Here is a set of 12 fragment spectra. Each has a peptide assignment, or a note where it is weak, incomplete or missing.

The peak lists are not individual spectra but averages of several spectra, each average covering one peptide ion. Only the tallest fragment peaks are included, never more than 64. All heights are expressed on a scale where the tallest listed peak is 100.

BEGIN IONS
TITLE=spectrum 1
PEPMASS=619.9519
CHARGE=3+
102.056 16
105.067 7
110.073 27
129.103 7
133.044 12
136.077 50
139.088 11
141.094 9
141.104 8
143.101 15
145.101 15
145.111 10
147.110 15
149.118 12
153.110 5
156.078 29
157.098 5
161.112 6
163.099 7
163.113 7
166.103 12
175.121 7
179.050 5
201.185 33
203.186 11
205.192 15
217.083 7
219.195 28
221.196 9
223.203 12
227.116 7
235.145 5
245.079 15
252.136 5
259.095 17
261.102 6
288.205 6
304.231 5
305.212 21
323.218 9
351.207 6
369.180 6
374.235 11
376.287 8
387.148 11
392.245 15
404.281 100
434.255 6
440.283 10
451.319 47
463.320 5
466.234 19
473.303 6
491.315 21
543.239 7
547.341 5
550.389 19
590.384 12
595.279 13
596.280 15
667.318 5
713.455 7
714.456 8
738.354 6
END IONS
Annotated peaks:
156.078	y1
227.116	y2
387.148	y3
543.239	y5
392.245	b1
491.315	b2
590.384	b3
473.303	b2-H2O
463.320	a2
110.073	Imm-H
133.044	Imm-C(cam)
305.212	intact tag
Interpretation: [+304.2054]-SVVSC[+57.0215]DTDFGVC[+57.0215]AH
Probability: 99%
Lower-ranked matches: none
PTMs: an iTRAQ 8-plex tag on the N-terminus, carbamidomethylation on C5 and carbamidomethylation on C12
Intensity explained: 20%
Residues the ladder does not order: S4-F9, G10-V11

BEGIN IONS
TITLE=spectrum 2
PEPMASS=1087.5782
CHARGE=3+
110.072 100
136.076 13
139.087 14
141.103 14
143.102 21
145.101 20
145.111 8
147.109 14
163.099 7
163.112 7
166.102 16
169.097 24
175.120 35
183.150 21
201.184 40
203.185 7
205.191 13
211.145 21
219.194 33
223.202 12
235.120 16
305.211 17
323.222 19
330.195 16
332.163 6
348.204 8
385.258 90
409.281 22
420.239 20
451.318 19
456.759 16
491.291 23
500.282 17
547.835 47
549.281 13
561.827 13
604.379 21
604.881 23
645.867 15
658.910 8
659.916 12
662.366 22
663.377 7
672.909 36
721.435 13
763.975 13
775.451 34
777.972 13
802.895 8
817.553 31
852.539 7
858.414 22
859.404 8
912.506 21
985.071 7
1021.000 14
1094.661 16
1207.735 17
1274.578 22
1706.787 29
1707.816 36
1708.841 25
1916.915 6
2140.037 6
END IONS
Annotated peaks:
175.120	y1
385.258	y3
500.282	y4
858.414	y7
1274.578	y11
1706.787	y15
1916.915	y17
852.539	b2
491.291	b3++
1094.661	b4
547.835	b4++
1207.735	b5
604.379	b5++
672.909	b6++
721.435	b7++
777.972	b8++
985.071	b12-H2O++
141.103	internal-PA-CO
169.097	internal-PA
183.150	internal-PL-CO
211.145	internal-PL
235.120	internal-HP
332.163	internal-PAY
348.204	internal-IHP
110.072	Imm-H
136.076	Imm-Y
305.211	intact tag
604.881	b5++ iso1
859.404	y7 iso1
1707.816	y15 iso1
1708.841	y15 iso2
Interpretation: [+304.2054]-K[+304.2054]DEIIHPLPAYTPGFDGWDDPLR
Probability: 80%
Lower-ranked matches: [+304.2054]-K[+304.2054]DEIIHPLPAYTPGFDGWN[+0.9840]DPLR, 10%

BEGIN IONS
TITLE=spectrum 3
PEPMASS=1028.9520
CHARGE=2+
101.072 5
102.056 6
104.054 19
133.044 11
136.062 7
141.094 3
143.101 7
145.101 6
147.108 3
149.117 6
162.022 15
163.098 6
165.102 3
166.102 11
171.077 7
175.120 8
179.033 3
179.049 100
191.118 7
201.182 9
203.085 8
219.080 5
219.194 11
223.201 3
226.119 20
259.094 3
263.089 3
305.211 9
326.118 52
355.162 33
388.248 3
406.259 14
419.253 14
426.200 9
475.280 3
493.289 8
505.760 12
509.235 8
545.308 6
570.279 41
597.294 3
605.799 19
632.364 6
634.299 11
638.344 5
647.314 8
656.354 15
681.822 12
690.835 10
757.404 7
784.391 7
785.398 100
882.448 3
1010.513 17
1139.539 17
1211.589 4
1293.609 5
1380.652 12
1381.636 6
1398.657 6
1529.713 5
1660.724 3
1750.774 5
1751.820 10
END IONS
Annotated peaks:
179.049	y1
326.118	y2
406.259	b1
493.289	b2
656.354	b3
785.398	b4
882.448	b5
1010.513	b6
1139.539	b7
1398.657	b10
1529.713	b11
1660.724	b12
475.280	b2-H2O
638.344	b3-H2O
1293.609	b9-H2O
1380.652	b10-H2O
1381.636	b10-NH3
757.404	a4
203.085	internal-MA
219.080	internal-SM
226.119	internal-PQ
263.089	internal-MM
355.162	internal-EPQ
426.200	internal-PQEA
101.072	Imm-Q
102.056	Imm-E
104.054	Imm-M
133.044	Imm-C(cam)
305.211	intact tag
Interpretation: [+304.2054]-TSYEPQEATSMMAFC[+57.0215]
Probability: 99%
Lower-ranked matches: none
PTMs: an iTRAQ 8-plex tag on the N-terminus and carbamidomethylation on C15
Intensity explained: 63%
Residues the ladder does not order: A8-S10

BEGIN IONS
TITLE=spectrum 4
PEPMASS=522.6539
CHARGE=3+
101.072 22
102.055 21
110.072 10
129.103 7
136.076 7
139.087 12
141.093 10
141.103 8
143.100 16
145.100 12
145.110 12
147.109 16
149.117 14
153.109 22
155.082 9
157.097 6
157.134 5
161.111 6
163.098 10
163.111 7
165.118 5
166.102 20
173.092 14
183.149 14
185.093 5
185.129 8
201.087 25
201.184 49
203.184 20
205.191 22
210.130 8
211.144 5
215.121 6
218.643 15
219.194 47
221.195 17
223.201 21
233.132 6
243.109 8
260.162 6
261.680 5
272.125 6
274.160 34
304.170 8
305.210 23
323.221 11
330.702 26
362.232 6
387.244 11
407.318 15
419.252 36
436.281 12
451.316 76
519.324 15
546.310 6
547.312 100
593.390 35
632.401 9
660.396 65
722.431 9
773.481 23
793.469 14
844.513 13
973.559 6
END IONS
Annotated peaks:
451.316	y1
261.680	y2++
593.390	y3
722.431	y4
793.469	y5
419.252	b1
547.312	b2
660.396	b3
773.481	b4
844.513	b5
973.559	b6
632.401	a3
272.125	internal-AEA
101.072	Imm-Q
102.055	Imm-E
305.210	intact tag
Interpretation: [+304.2054]-NQLLAEAAK[+304.2054]
Probability: 99%
Lower-ranked matches: none
PTMs: an iTRAQ 8-plex tag on the N-terminus and an iTRAQ 8-plex tag on K9
Intensity explained: 41%
Residues the ladder does not order: none

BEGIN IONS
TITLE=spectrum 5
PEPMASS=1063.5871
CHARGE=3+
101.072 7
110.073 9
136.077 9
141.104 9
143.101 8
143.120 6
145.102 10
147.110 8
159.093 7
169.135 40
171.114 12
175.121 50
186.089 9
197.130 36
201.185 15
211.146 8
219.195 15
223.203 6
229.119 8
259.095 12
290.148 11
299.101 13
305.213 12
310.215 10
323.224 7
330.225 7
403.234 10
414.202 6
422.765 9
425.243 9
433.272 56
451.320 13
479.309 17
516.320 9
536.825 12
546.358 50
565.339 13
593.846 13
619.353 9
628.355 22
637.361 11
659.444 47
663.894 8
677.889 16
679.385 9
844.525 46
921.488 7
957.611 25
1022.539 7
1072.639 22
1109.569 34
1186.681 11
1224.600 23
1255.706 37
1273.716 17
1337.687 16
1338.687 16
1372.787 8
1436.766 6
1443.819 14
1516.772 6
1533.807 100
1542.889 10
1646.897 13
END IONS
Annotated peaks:
175.121	y1
290.148	y2
403.234	y3
516.320	y4
679.385	y5
921.488	y7
1022.539	y8
1109.569	y9
1224.600	y10
1337.687	y11
1436.766	y12
1533.807	y13
1646.897	y14
433.272	b1
546.358	b2
659.444	b3
844.525	b5
957.611	b6
1072.639	b7
1186.681	b9
1273.716	b10
1372.787	b11
1443.819	b12
1542.889	b13
1516.772	y13-NH3
1255.706	b10-H2O
143.120	internal-LG-CO
169.135	internal-PV-CO
171.114	internal-LG
186.089	internal-GQ
197.130	internal-PV
211.146	internal-LP
229.119	internal-LD
310.215	internal-VLP
414.202	internal-GQLD
425.243	internal-PVID
101.072	Imm-Q
136.077	Imm-Y
305.213	intact tag
1338.687	y11 iso1
Interpretation: [+304.2054]-QILGQLDGGSVAVLPVIDSTNQYLLDR
Probability: 99%
Lower-ranked matches: none
PTMs: an iTRAQ 8-plex tag on the N-terminus
Intensity explained: 76%
Residues the ladder does not order: G4-Q5, N21-Q22

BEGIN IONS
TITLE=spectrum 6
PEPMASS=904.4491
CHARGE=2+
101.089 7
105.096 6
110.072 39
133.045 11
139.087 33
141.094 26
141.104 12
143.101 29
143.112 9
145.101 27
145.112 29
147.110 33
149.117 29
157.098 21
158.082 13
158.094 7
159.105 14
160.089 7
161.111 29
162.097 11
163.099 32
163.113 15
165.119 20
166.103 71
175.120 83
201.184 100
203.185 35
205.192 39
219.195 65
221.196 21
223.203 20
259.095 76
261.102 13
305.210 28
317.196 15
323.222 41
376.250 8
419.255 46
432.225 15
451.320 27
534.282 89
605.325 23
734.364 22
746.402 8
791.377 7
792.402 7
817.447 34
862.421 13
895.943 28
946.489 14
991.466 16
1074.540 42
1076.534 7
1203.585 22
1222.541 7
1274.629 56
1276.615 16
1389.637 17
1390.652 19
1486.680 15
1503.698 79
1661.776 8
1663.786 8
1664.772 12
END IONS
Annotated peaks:
175.120	y1
746.402	y6
817.447	y7
946.489	y8
1074.540	y10
1203.585	y11
1274.629	y12
1389.637	y13
419.255	b1
534.282	b2
605.325	b3
734.364	b4
791.377	b5
862.421	b6
991.466	b7
1222.541	b9
158.094	y1-NH3
1503.698	b12-NH3
895.943	parent-NH3++
133.045	Imm-C(cam)
305.210	intact tag
1390.652	y13 iso1
Interpretation: [+304.2054]-NDAEGAEAC[+57.0215]INAIR
Probability: 99%
Lower-ranked matches: none
PTMs: an iTRAQ 8-plex tag on the N-terminus and carbamidomethylation on C9
Intensity explained: 39%
Residues the ladder does not order: I10-I13

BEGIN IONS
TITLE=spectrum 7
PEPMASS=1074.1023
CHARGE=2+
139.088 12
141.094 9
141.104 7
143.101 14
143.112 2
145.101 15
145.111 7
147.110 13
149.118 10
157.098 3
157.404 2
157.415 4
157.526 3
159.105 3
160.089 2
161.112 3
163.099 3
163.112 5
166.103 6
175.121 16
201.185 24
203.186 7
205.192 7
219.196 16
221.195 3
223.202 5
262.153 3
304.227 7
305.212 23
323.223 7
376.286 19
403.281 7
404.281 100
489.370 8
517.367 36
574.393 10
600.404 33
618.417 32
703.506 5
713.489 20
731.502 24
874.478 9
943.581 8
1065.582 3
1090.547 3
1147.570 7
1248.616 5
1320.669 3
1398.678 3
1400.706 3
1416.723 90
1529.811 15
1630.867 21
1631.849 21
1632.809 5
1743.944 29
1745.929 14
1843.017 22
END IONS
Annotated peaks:
175.121	y1
262.153	y2
874.478	y9
1090.547	y11
1147.570	y12
1248.616	y13
1416.723	y15
1529.811	y16
1630.867	y17
1743.944	y18
404.281	b1
517.367	b2
618.417	b3
731.502	b4
1398.678	y15-H2O
600.404	b3-H2O
713.489	b4-H2O
376.286	a1
489.370	a2
703.506	a4
1065.582	parent-NH3++
305.212	intact tag
1631.849	y17 iso1
Interpretation: [+304.2054]-VLTLPATGSESNAGAVISR
Probability: 99%
Lower-ranked matches: none
PTMs: an iTRAQ 8-plex tag on the N-terminus
Intensity explained: 66%
Residues the ladder does not order: P5-A6, S9-E10, S11-I17

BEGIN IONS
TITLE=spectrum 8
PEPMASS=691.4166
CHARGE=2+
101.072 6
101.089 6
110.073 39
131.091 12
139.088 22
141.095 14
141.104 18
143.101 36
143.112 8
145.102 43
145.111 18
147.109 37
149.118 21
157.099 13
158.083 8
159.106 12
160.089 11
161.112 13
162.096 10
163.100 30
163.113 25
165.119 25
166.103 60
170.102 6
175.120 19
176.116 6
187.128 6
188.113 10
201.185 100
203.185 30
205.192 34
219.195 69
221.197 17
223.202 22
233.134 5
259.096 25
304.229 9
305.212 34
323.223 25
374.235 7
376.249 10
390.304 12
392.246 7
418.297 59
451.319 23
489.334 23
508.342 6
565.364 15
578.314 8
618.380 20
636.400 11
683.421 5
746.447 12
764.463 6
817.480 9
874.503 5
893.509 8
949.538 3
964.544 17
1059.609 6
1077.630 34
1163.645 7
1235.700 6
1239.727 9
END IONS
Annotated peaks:
451.319	y1
508.342	y2
565.364	y3
636.400	y4
764.463	y5
893.509	y6
964.544	y7
418.297	b1
489.334	b2
618.380	b3
746.447	b4
817.480	b5
874.503	b6
390.304	a1
101.072	Imm-Q
305.212	intact tag
Interpretation: [+304.2054]-LAEQAGGK[+304.2054]
Probability: 99%
Lower-ranked matches: none
PTMs: an iTRAQ 8-plex tag on the N-terminus and an iTRAQ 8-plex tag on K8
Intensity explained: 22%
Residues the ladder does not order: none

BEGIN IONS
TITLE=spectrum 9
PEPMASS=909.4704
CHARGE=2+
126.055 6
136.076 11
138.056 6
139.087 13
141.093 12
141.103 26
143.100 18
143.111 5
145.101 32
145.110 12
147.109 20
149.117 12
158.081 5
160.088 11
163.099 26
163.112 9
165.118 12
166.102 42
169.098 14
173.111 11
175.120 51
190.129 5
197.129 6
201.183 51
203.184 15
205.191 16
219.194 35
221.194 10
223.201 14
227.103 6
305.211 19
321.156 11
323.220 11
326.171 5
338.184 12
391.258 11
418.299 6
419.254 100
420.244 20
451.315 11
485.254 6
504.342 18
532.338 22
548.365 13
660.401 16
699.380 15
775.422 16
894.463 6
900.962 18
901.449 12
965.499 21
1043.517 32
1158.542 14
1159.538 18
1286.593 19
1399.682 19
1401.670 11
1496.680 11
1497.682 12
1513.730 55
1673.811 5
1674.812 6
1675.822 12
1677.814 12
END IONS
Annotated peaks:
175.120	y1
338.184	y2
485.254	y3
699.380	y5
1043.517	y8
1158.542	y9
1286.593	y10
1399.682	y11
419.254	b1
532.338	b2
660.401	b3
775.422	b4
321.156	y2-NH3
391.258	a1
504.342	a2
900.962	parent-NH3++
136.076	Imm-Y
305.211	intact tag
901.449	parent-NH3++ iso1
1159.538	y9 iso1
Interpretation: [+304.2054]-NIQDTNETLFYR
Probability: 99%
Lower-ranked matches: none
PTMs: an iTRAQ 8-plex tag on the N-terminus
Intensity explained: 40%
Residues the ladder does not order: T5-E7, T8-L9

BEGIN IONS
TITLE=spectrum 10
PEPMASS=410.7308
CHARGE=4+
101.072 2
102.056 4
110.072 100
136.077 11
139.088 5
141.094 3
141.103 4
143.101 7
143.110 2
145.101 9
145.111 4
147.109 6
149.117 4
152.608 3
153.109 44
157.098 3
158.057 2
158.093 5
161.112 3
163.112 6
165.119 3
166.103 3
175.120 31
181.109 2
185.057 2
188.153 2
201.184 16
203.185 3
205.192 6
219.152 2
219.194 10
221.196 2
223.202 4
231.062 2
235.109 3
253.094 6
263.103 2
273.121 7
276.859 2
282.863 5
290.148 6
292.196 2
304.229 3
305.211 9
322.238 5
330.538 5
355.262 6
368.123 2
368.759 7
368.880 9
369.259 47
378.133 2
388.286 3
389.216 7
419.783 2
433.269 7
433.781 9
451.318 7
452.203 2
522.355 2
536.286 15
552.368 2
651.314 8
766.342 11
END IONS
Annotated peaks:
175.120	y1
290.148	y2
389.216	y3
536.286	y4
651.314	y5
766.342	y6
452.203	y7++
369.259	b1++
292.196	b2+++
330.538	b3+++
368.880	b4+++
158.093	y1-NH3
273.121	y2-NH3
231.062	internal-DD
235.109	internal-DF-CO
253.094	internal-HD
263.103	internal-DF
368.123	internal-HDD
378.133	internal-DDF
110.072	Imm-H
305.211	intact tag
Interpretation: [+304.2054]-K[+304.2054]HDDFVDR
Probability: 99%
Lower-ranked matches: none
PTMs: an iTRAQ 8-plex tag on the N-terminus and an iTRAQ 8-plex tag on K1
Intensity explained: 54%
Residues the ladder does not order: none

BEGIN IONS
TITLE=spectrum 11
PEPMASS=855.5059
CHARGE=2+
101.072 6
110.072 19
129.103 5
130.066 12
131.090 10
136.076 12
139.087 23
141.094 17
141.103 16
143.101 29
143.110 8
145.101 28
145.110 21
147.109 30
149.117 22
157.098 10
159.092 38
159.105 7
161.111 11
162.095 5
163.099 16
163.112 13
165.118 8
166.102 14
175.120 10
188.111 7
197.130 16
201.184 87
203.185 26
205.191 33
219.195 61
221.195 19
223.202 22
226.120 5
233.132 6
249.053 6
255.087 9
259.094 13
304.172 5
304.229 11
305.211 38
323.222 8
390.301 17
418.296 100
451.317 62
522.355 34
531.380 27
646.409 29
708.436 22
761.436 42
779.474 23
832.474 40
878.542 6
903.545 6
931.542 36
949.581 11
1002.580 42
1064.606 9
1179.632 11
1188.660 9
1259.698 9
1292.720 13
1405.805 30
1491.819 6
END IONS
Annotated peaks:
451.317	y1
522.355	y2
708.436	y3
779.474	y4
878.542	y5
949.581	y6
1064.606	y7
1179.632	y8
1292.720	y9
418.296	b1
531.380	b2
646.409	b3
761.436	b4
832.474	b5
931.542	b6
1002.580	b7
1188.660	b8
1259.698	b9
390.301	a1
903.545	a6
159.092	Imm-W
305.211	intact tag
Interpretation: [+304.2054]-LIDDAVAWAK[+304.2054]
Probability: 99%
Lower-ranked matches: none
PTMs: an iTRAQ 8-plex tag on the N-terminus and an iTRAQ 8-plex tag on K10
Intensity explained: 46%
Residues the ladder does not order: none

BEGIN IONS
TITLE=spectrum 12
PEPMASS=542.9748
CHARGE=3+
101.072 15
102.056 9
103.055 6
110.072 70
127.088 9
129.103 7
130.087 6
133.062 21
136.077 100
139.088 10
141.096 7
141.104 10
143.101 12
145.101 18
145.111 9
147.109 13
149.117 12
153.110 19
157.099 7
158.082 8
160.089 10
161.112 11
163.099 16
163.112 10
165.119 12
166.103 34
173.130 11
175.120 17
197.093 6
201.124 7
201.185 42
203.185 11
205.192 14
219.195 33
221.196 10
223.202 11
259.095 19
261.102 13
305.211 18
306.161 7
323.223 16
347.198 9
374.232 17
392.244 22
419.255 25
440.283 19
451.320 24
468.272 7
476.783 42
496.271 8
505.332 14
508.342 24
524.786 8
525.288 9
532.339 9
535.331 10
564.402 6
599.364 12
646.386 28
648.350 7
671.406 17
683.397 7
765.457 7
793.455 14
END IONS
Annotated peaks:
451.320	y1
508.342	y2
671.406	y3
419.255	b1
532.339	b2
646.386	b3
793.455	b4
765.457	a4
136.077	Imm-Y
305.211	intact tag
Interpretation: [+304.2054]-NLNFYYGK[+304.2054]
Probability: 99%
Lower-ranked matches: none
PTMs: an iTRAQ 8-plex tag on the N-terminus and an iTRAQ 8-plex tag on K8
Intensity explained: 26%
Residues the ladder does not order: none

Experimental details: The biological source of the sample is Escherichia coli. The peptide ions were fragmented by HCD.